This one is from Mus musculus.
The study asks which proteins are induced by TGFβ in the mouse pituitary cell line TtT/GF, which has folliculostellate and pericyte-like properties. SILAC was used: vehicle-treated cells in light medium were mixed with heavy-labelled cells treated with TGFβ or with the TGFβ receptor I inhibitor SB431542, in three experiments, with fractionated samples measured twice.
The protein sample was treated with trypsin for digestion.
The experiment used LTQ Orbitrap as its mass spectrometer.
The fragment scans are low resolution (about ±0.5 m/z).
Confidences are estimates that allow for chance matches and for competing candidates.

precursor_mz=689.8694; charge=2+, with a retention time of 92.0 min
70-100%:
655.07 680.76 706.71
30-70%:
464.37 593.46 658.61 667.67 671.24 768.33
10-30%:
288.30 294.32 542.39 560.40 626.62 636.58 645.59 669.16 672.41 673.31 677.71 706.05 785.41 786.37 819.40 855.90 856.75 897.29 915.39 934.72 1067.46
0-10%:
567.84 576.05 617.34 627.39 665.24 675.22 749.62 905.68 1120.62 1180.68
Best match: EEWDIIEGLIR[Label:13C(6)], firm, 99%
Monoisotopic mass: 1377.7236 Da
Explained intensity: 52%
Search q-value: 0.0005
From protein: 2,4-dienoyl-CoA reductase [(3E)-enoyl-CoA-producing], mitochondrial (Decr1, Q9CQ62)
Protein positions: 320-330
Organism: Mus musculus
Observed mass: 1377.724 Da
Peak labels: 294.32 -> y2; 464.37 -> y4; 542.39 -> b4-H2O; 560.40 -> b4; 593.46 -> y5; 680.76 -> prec-H2O++; 706.71 -> y6; 768.33 -> b6-H2O; 786.37 -> b6; 819.40 -> y7; 897.29 -> b7-H2O; 915.39 -> b7; 934.72 -> y8; 1067.46 -> b9-H2O; 1120.62 -> y9; 1180.68 -> b10-H2O